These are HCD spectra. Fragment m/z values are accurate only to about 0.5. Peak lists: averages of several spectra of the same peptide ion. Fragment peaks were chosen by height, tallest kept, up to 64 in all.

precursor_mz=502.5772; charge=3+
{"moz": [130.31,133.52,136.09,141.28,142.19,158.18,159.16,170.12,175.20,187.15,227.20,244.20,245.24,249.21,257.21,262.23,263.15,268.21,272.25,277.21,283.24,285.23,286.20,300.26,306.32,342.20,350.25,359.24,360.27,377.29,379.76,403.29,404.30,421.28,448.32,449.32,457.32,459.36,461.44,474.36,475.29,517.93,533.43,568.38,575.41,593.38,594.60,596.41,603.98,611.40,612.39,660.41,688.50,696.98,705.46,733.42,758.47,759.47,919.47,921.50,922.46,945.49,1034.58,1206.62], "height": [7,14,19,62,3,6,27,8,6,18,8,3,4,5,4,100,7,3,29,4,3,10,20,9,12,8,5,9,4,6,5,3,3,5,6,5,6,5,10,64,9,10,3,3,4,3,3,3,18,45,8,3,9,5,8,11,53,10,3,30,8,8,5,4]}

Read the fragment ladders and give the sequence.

The precursor ion at m/z 502.5772 carries charge 3+, so its neutral mass is 1504.710 Da.

The y ladder begins at 19.018 (water plus a proton) and is read from the C-terminus:
y1 175.20: +156.18 = R
y2 262.23: +87.03 = S
y3 377.29: +115.06 = D
y4 474.36: +97.07 = P
y5 611.40: +137.04 = H
y6 758.47: +147.07 = F
y7 921.50: +163.03 = Y
y8 1034.58: +113.08 = L/I
y10 1206.62: +172.04 = a gap that fits A + T, or D + G (order open)
Subtract the last y ion from the whole peptide (MH+): 299.10 = a gap that fits L/I + W (order open)

Reading, N- to C-terminus: [299.10][172.04]LYFHPDSR (unresolved stretches are given as masses). L = Leu or Ile.

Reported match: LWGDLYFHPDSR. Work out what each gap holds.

299.10 Da is LW, whose residues add up to 299.163.
172.04 Da is GD, whose residues add up to 172.048.
Whole peptide: calculated 1504.710 Da, measured 1504.710.

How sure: 98%
Labelled peaks:
- 175.20: y1
- 262.23: y2
- 377.29: y3
- 474.36: y4
- 611.40: y5
- 306.32: y5^2
- 758.47: y6
- 379.76: y6^2
- 921.50: y7
- 461.44: y7^2
- 1034.58: y8
- 517.93: y8^2
- 575.41: y9^2
- 1206.62: y10
- 603.98: y10^2
- 696.98: y11^2
- 300.26: b2
- 448.32: b7^2
- 158.18: y1-NH3
- 244.20: y2-H2O
- 245.24: y2-NH3
- 359.24: y3-H2O
- 457.32: y4-NH3
- 593.38: y5-H2O
- 272.25: a2
- 136.09: imm(Y)
- 159.16: imm(W)
- 475.29: y4 iso1
- 612.39: y5 iso1
- 759.47: y6 iso1
- 922.46: y7 iso1